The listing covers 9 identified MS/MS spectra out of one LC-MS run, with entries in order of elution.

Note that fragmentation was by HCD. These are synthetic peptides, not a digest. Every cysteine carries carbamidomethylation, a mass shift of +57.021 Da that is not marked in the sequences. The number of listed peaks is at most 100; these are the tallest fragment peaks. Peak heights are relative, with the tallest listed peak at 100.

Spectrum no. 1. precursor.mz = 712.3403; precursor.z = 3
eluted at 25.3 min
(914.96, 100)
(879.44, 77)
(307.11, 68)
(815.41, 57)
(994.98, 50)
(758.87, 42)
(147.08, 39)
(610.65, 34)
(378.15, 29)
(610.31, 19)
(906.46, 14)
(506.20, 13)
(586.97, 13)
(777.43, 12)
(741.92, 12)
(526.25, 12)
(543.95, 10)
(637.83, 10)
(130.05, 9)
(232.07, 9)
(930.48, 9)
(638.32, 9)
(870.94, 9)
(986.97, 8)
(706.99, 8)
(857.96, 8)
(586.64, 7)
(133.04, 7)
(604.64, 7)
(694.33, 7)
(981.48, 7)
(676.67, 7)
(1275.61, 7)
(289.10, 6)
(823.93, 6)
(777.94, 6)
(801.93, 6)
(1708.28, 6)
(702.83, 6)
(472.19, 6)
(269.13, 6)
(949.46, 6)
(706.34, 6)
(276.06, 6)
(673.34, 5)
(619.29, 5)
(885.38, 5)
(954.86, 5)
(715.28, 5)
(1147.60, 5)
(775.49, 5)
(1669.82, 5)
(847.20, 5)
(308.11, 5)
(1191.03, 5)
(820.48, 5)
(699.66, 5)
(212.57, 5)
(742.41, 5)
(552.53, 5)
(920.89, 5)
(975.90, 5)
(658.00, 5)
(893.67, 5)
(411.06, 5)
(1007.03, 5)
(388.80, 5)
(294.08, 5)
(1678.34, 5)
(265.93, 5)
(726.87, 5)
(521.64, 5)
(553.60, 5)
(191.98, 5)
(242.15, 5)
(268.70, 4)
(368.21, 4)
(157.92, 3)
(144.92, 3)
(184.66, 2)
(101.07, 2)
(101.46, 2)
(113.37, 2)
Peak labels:
147.08  y(1)+ +Q
307.11  y(2)+ +C
378.15  y(3)+ +A
506.20  y(4)+ +Q
619.29  y(5)+ +I
930.48  y(17)++
276.06  b(2)+ +DC
472.19  b(4)+ +PV
637.83  b(11)++
673.34  b(12)++ +A
758.87  b(14)++ +GN
815.41  b(15)++ +I
879.44  b(16)++ +Q
914.96  b(17)++ +A
994.98  b(18)++ +C
130.05  y(1)-NH3+
289.10  y(2)-H2O+
870.94  b(16)-NH3++
906.46  b(17)-NH3++
706.34  prec-H2O+++
232.07  int AC
101.07  Q immonium
133.04  C(cam) immonium
What it could be:
  DCPVKPHQALQAGNIQACQ (99%)
Monoisotopic mass: 2134.0048 Da

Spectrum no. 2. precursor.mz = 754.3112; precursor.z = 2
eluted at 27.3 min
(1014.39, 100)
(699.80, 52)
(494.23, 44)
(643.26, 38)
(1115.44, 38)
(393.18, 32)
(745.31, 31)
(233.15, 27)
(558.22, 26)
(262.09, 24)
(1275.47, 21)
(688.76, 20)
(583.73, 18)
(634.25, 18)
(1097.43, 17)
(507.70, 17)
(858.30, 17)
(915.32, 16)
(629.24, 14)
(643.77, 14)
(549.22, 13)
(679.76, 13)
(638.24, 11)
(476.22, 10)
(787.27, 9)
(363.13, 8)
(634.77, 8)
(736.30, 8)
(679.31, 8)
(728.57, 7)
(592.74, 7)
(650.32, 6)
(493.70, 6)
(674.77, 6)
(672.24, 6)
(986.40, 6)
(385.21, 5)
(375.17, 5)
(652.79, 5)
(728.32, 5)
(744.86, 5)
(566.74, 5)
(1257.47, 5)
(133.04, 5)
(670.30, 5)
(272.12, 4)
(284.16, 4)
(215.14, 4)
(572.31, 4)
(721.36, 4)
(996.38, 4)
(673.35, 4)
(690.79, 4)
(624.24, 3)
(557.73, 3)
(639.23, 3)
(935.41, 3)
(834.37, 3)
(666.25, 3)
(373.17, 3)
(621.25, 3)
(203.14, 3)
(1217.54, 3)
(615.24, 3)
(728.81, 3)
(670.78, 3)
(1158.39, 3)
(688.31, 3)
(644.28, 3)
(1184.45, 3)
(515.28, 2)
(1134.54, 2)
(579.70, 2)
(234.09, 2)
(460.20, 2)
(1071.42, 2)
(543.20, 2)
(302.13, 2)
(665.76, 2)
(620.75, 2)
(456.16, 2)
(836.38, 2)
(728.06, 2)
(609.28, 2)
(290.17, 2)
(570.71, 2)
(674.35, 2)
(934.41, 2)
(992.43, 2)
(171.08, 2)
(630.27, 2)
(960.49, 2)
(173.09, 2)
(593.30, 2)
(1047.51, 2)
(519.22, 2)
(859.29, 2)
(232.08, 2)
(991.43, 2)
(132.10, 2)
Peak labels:
132.10  y(1)+ +L
233.15  y(2)+ +T
393.18  y(3)+ +C
494.23  y(4)+ +T
593.30  y(5)+ +V
650.32  y(6)+ +G
721.36  y(7)+ +A
836.38  y(8)+ +D
232.08  b(2)+ +AC
456.16  b(4)+ +SH
543.20  b(5)+ +S
672.24  b(6)+ +E
787.27  b(7)+ +D
858.30  b(8)+ +A
915.32  b(9)+ +G
1014.39  b(10)+ +V
507.70  b(10)++
1115.44  b(11)+ +T
558.22  b(11)++
1275.47  b(12)+ +C
638.24  b(12)++
688.76  b(13)++ +T
215.14  y(2)-H2O+
375.17  y(3)-H2O+
476.22  y(4)-H2O+
996.38  b(10)-H2O+
1097.43  b(11)-H2O+
549.22  b(11)-H2O++
1257.47  b(12)-H2O+
629.24  b(12)-H2O++
679.76  b(13)-H2O++
986.40  a(10)+
745.31  prec-H2O++
234.09  int TC-CO
262.09  int TC
363.13  int TCT
133.04  C(cam) immonium
What it could be:
  ACSHSEDAGVTCTL (99%)
Monoisotopic mass: 1506.6079 Da

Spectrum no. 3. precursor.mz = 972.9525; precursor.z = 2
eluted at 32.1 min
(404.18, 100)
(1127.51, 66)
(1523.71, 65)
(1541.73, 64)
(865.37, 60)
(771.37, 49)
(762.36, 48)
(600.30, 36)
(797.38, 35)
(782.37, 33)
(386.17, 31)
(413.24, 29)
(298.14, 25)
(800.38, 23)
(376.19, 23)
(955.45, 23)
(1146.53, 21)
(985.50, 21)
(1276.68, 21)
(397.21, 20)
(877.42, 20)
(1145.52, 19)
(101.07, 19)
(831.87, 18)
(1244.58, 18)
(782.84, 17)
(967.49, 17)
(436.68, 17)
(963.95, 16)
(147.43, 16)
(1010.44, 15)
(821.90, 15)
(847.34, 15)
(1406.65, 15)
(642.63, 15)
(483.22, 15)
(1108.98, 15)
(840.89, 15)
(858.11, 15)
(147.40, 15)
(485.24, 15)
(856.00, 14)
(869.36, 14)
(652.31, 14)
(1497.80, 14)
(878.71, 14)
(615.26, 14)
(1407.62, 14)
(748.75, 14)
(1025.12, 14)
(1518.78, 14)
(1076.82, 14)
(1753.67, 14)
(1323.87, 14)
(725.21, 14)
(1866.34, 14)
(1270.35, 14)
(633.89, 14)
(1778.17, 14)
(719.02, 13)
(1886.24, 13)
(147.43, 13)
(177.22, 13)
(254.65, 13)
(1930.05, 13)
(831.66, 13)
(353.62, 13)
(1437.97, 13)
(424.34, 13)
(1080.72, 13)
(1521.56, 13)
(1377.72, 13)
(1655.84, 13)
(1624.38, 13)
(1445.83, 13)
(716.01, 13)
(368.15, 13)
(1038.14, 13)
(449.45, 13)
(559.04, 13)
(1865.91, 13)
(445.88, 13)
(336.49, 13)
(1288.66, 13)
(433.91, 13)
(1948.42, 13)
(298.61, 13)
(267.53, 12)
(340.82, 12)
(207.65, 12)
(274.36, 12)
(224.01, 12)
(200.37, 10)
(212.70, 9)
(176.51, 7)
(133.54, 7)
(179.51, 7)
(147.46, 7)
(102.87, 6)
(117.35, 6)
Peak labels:
600.30  y(6)+
985.50  y(10)+
1145.52  y(11)+ +C
1244.58  y(12)+ +V
1541.73  y(15)+ +PEA
404.18  b(4)+
800.38  b(8)+
485.24  y(5)-H2O+
797.38  y(8)-H2O+
967.49  y(10)-H2O+
1127.51  y(11)-H2O+
1523.71  y(15)-H2O+
386.17  b(4)-H2O+
483.22  b(5)-H2O+
782.37  b(8)-H2O+
376.19  a(4)+
963.95  prec-H2O++
298.14  int PEA
397.21  int PEAV
101.07  Q immonium
1146.53  y(11)+ M+1
What it could be:
  SSQTPEAVCGLQSPQGAEV (90%)
Monoisotopic mass: 1943.8895 Da

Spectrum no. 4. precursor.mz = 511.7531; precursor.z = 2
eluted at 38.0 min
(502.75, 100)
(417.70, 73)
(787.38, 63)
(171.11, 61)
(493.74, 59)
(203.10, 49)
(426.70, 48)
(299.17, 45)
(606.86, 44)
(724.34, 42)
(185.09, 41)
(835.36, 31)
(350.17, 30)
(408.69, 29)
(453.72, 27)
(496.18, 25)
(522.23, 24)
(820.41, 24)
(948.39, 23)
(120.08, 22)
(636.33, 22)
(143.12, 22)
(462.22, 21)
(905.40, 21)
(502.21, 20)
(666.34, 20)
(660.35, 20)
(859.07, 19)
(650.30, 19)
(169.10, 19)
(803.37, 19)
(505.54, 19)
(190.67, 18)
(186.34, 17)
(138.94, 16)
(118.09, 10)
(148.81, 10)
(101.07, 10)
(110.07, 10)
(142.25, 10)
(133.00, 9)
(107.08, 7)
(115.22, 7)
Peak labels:
203.10  y(2)+ +PS
350.17  y(3)+ +F
724.34  y(6)+ +TLC
171.11  b(2)+ +VA
299.17  b(3)+ +Q
820.41  b(7)+
185.09  y(2)-H2O+
835.36  y(7)-NH3+
803.37  b(7)-NH3+
143.12  a(2)+
502.75  prec-H2O++
101.07  Q immonium
120.08  F immonium
What it could be:
  VAQTLCFPS (98%)
Monoisotopic mass: 1021.4903 Da

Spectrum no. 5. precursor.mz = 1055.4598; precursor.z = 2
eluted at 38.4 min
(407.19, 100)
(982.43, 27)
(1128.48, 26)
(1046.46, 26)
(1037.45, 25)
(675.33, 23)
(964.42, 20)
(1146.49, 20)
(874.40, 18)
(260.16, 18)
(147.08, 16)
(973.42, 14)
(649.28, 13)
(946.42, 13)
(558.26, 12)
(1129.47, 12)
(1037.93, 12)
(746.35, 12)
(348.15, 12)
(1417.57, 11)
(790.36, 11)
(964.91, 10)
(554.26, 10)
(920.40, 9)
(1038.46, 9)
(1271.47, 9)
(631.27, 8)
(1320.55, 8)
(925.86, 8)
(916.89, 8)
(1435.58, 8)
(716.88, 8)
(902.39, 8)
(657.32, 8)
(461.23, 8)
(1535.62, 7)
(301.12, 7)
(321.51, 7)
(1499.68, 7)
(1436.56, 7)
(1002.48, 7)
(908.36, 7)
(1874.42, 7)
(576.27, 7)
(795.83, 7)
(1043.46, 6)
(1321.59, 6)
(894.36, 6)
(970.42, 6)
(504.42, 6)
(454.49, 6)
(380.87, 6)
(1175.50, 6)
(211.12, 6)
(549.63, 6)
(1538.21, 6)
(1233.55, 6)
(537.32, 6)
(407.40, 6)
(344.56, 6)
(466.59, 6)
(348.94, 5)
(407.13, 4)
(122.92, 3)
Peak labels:
147.08  y(1)+ +Q
260.16  y(2)+ +L
920.40  y(9)+
1146.49  y(11)+ +PE
1320.55  y(13)+ +SS
1435.58  y(14)+ +D
348.15  b(3)+ +EAF
461.23  b(4)+ +L
576.27  b(5)+ +D
675.33  b(6)+ +V
790.36  b(7)+ +D
964.42  b(9)+ +SS
902.39  y(9)-H2O+
1128.48  y(11)-H2O+
1129.47  y(11)-NH3+
1417.57  y(14)-H2O+
558.26  b(5)-H2O+
657.32  b(6)-H2O+
946.42  b(9)-H2O+
1043.46  b(10)-H2O+
1046.46  prec-H2O++
What it could be:
  EAFLDVDSSPEGSGTEDNLQ (90%)
Monoisotopic mass: 2108.9022 Da

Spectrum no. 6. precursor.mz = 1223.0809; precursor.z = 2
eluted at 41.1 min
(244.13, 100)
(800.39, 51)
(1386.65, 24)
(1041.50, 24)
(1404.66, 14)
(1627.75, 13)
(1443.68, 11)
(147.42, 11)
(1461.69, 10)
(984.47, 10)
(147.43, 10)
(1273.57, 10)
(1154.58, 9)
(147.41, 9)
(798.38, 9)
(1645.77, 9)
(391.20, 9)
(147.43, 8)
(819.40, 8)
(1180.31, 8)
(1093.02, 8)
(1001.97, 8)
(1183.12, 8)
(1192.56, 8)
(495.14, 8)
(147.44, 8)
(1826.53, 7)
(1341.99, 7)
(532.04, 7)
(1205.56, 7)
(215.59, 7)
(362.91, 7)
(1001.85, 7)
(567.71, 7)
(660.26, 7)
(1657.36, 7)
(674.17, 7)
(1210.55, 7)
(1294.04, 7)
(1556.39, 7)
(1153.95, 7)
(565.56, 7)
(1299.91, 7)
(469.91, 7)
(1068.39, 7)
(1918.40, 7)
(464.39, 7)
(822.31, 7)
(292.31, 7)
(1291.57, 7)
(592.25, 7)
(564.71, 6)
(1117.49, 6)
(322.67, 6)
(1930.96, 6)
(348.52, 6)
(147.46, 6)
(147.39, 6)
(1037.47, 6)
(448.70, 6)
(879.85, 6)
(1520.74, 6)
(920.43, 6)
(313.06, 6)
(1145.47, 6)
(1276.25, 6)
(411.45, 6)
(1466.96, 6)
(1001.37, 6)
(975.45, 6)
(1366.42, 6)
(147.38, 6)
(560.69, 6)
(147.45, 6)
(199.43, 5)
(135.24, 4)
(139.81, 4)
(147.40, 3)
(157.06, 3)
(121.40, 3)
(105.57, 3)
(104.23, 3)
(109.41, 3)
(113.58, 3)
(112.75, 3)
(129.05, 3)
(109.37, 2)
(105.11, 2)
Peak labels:
244.13  y(2)+ +PQ
391.20  y(3)+ +F
800.39  y(7)+
984.47  y(9)+ +PS
1041.50  y(10)+ +G
1154.58  y(11)+ +L
1291.57  b(13)+
1404.66  b(14)+ +L
1461.69  b(15)+ +G
1645.77  b(17)+ +PS
1117.49  b(11)-H2O+
1273.57  b(13)-H2O+
1386.65  b(14)-H2O+
1443.68  b(15)-H2O+
1627.75  b(17)-H2O+
What it could be:
  LGYDTGPSDTQGVLGPSPPQSFPQ (90%)
Monoisotopic mass: 2444.1496 Da

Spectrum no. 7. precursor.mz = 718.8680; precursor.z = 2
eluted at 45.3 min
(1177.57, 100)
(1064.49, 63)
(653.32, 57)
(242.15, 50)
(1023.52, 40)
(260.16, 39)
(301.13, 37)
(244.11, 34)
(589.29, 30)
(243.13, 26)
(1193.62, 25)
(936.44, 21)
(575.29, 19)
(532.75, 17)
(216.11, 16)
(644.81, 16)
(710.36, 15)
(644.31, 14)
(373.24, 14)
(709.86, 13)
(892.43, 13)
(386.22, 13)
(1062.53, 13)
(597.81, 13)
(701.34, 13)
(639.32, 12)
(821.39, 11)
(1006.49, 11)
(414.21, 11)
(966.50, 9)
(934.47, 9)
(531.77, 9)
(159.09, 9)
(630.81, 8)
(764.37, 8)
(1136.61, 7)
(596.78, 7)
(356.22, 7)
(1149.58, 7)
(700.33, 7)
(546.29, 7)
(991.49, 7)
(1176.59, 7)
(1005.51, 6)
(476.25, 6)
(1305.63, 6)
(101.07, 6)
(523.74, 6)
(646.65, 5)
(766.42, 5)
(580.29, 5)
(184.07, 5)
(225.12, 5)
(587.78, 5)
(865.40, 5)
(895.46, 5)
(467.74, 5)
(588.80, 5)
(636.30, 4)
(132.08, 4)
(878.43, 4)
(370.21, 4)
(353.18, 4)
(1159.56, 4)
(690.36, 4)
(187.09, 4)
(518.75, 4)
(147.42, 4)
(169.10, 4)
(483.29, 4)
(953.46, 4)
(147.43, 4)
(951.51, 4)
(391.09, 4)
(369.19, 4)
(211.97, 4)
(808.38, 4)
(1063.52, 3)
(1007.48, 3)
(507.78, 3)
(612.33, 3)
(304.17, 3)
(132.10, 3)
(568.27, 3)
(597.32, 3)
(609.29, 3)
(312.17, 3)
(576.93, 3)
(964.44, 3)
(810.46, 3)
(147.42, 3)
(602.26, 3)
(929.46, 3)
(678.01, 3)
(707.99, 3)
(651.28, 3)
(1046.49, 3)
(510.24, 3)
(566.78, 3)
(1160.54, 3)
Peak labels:
132.10  y(1)+ +L
260.16  y(2)+ +Q
373.24  y(3)+ +L
766.42  y(7)+
895.46  y(8)+ +E
966.50  y(9)+ +A
1023.52  y(10)+ +G
1136.61  y(11)+ +L
1193.62  y(12)+ +G
597.32  y(12)++
690.36  y(13)++ +W
244.11  b(2)+ +GW
301.13  b(3)+ +G
414.21  b(4)+ +L
808.38  b(8)+
865.40  b(9)+ +G
936.44  b(10)+ +A
1064.49  b(11)+ +Q
532.75  b(11)++
1177.57  b(12)+ +L
589.29  b(12)++
1305.63  b(13)+ +Q
653.32  b(13)++
242.15  y(2)-H2O+
243.13  y(2)-NH3+
356.22  y(3)-NH3+
483.29  y(4)-H2O+
612.33  y(6)-NH3+
878.43  y(8)-NH3+
1005.51  y(10)-H2O+
1006.49  y(10)-NH3+
1176.59  y(12)-NH3+
588.80  y(12)-NH3++
1046.49  b(11)-H2O+
523.74  b(11)-H2O++
1159.56  b(12)-H2O+
1160.54  b(12)-NH3+
580.29  b(12)-H2O++
644.31  b(13)-H2O++
644.81  b(13)-NH3++
216.11  a(2)+
386.22  a(4)+
1149.58  a(12)+
709.86  prec-H2O++
710.36  prec-NH3++
370.21  int QLQ
101.07  Q immonium
159.09  W immonium
What it could be:
  GWGLGAEHGAQLQL (99%)
Monoisotopic mass: 1435.7208 Da

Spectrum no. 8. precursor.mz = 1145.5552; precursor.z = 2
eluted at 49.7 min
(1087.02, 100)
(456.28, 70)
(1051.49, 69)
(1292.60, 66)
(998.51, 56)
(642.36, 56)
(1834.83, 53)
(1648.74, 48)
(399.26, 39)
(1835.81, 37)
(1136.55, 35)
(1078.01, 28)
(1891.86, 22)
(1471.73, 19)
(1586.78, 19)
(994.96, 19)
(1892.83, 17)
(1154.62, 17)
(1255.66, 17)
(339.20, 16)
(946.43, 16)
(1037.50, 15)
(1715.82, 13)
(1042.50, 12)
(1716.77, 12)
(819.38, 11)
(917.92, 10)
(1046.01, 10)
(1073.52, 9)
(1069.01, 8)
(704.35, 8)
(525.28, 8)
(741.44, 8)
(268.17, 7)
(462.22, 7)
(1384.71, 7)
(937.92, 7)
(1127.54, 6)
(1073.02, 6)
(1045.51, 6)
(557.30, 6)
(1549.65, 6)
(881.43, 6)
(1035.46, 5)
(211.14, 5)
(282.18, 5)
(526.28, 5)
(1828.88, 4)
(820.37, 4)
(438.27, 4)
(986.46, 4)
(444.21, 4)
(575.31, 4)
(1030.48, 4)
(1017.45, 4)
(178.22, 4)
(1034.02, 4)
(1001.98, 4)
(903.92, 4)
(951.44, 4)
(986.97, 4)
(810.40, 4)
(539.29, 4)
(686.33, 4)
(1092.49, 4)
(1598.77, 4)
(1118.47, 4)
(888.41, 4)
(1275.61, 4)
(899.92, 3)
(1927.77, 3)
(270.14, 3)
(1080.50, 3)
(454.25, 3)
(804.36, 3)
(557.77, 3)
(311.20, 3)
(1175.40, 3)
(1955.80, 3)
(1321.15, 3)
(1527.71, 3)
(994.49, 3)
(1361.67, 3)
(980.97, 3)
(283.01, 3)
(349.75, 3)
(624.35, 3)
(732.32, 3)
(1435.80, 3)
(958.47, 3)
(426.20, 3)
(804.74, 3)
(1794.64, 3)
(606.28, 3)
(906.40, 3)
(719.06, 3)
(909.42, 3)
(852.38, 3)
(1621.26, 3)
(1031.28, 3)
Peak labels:
399.26  y(4)+
456.28  y(5)+ +G
642.36  y(6)+ +W
741.44  y(7)+ +V
998.51  y(9)+ +PC
1154.62  y(10)+ +R
1255.66  y(11)+ +T
1384.71  y(12)+ +E
1471.73  y(13)+ +S
1586.78  y(14)+ +D
1715.82  y(15)+ +E
1828.88  y(16)+ +L
958.47  y(17)++ +S
1001.98  y(18)++ +S
1045.51  y(19)++ +S
462.22  b(5)+
575.31  b(6)+ +L
704.35  b(7)+ +E
819.38  b(8)+ +D
906.40  b(9)+ +S
1035.46  b(10)+ +E
1292.60  b(12)+ +TR
1648.74  b(15)+ +PCV
1834.83  b(16)+ +W
917.92  b(16)++
1891.86  b(17)+ +G
946.43  b(17)++
994.96  b(18)++ +P
1051.49  b(19)++ +L
1087.02  b(20)++ +A
1080.50  y(20)-NH3++
270.14  b(3)-H2O+
444.21  b(5)-H2O+
557.30  b(6)-H2O+
686.33  b(7)-H2O+
888.41  b(9)-H2O+
1017.45  b(10)-H2O+
1118.47  b(11)-H2O+
937.92  b(17)-NH3++
986.46  b(18)-NH3++
1042.50  b(19)-H2O++
1078.01  b(20)-H2O++
1136.55  prec-H2O++
211.14  int PL
268.17  int GPL
282.18  int PLA
339.20  int GPLA
454.25  int WGPL
1046.01  y(19)++ M+1
What it could be:
  LSSSSLEDSETRPCVWGPLAV (99%)
Monoisotopic mass: 2289.0947 Da

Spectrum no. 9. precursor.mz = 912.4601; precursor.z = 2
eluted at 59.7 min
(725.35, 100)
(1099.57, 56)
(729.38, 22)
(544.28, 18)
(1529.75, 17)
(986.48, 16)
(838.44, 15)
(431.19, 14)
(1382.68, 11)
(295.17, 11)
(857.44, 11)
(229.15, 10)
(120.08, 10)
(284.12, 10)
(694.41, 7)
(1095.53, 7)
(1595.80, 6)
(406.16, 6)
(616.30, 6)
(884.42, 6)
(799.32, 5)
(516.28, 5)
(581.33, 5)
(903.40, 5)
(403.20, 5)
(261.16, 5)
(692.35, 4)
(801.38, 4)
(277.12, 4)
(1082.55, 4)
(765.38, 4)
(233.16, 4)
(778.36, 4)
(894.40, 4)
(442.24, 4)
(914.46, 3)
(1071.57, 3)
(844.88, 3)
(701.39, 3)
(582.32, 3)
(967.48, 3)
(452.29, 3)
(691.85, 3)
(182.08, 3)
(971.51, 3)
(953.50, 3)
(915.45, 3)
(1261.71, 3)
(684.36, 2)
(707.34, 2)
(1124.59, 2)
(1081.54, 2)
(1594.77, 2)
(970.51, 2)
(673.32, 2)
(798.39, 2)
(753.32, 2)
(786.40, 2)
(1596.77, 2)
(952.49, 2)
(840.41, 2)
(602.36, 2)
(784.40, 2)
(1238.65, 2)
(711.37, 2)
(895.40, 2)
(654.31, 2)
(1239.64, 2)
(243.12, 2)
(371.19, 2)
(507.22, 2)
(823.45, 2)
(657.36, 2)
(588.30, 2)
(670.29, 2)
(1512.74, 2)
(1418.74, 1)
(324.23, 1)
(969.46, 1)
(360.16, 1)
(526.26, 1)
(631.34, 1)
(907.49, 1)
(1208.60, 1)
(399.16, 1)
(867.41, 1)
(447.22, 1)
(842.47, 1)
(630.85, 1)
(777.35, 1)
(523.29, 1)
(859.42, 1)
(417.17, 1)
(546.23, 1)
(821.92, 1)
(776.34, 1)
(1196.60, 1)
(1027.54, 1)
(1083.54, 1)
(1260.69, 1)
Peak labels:
182.08  y(1)+ +Y
295.17  y(2)+ +I
442.24  y(3)+ +F
725.35  y(6)+ +PGE
838.44  y(7)+ +I
967.48  y(8)+ +E
1095.53  y(9)+ +Q
1418.74  y(12)+ +PLL
277.12  b(2)+ +FE
406.16  b(3)+ +E
616.30  b(5)+ +PL
729.38  b(6)+ +L
857.44  b(7)+ +Q
986.48  b(8)+ +E
1099.57  b(9)+ +I
1196.60  b(10)+ +P
1382.68  b(12)+ +GE
1529.75  b(13)+ +F
707.34  y(6)-H2O+
711.37  b(6)-H2O+
840.41  b(7)-NH3+
969.46  b(8)-NH3+
1081.54  b(9)-H2O+
1082.55  b(9)-NH3+
1512.74  b(13)-NH3+
701.39  a(6)+
1071.57  a(9)+
233.16  int FI-CO
261.16  int FI
284.12  int PGE
324.23  int PLL
371.19  int LQE
431.19  int PGEF
447.22  int GEFI
452.29  int PLLQ
544.28  int PGEFI
581.33  int PLLQE
694.41  int PLLQEI
120.08  F immonium
What it could be:
  FEEPLLQEIPGEFIY (99%)
Monoisotopic mass: 1822.9029 Da